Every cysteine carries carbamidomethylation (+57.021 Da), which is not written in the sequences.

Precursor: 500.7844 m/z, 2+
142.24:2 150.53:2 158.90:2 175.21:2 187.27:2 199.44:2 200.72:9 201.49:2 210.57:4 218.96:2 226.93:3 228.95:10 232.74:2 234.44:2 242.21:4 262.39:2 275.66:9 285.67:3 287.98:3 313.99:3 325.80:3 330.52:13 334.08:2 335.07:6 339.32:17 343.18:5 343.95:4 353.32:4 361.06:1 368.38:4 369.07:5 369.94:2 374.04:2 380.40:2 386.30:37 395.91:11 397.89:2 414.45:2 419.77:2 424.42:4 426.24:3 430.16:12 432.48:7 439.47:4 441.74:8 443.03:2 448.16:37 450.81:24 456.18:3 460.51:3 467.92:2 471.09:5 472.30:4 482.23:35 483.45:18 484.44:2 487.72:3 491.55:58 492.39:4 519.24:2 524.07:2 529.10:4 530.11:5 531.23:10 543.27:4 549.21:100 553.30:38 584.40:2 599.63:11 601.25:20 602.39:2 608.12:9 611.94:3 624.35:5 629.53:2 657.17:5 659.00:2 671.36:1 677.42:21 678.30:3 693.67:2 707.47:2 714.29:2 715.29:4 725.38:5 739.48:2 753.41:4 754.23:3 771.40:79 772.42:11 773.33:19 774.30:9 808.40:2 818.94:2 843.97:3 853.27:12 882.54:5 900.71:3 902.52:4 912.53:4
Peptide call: (pyro)-QVIKTWSR
Confidence: strong, 95%
Modifications: cyclisation to pyroglutamate on the N-terminus
Molecular formula: C46H73N13O12
Bond coverage: 5 of 7
Species: Trichococcus patagoniensis
Observed mass: 999.554 Da
Residues the ladder does not order: Q1-V2, S7-R8
Explained peaks: y5(2+) at 339.32; y6(2+) at 395.91; y3-H2O at 430.16; y3 at 448.16; p-H2O(2+) at 491.55; y4-H2O at 531.23; y4 at 549.21; b5 at 553.30; y5 at 677.42; y5 13C at 678.30; b6 at 739.48; y6-NH3 at 773.33; y6-NH3 13C at 774.30; b7-H2O at 808.40

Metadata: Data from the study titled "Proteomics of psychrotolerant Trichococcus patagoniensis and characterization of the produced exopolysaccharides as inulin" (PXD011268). Sampled organism(s): Trichococcus patagoniensis. The study examines cold adaptation in the psychrotolerant bacterium Trichococcus patagoniensis, which grows best at 30 °C but can grow below 0 °C and produces exopolysaccharide in the cold. Proteomes of cells grown at 0 °C and 30 °C were compared in quadruplicate cultures. Each sample was split into 4 gel slices, and the exopolysaccharide was characterised. Recorded for this sample: strain: DSM 18806T; material: cells; treatment: growth at 30 °C; extract: French press lysate, in-gel tryptic digest; fraction: gel slice d. Protein digestion was performed with trypsin. The instrument in this experiment was LTQ Orbitrap; ions were fragmented by CID. Fragment m/z values are accurate only to about 0.5.